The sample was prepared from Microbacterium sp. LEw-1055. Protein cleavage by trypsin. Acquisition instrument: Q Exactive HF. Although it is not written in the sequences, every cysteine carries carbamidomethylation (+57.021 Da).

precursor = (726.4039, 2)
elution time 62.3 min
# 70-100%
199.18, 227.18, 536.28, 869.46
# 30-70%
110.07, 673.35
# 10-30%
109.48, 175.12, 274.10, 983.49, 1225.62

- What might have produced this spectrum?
  LILENPVHPYTR (almost certain)

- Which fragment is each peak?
  199.18 (a2), 869.46 (y7), 536.28 (y4), 227.18 (b2), 110.07 (H immonium), 673.35 (y5), 175.12 (y1), 983.49 (y8), 1225.62 (y10)

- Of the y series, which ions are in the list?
  y1, y4, y5, y7, y8 and y10.

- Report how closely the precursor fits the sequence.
  From the calculated m/z, 726.4039, an error of 0.0 ppm follows.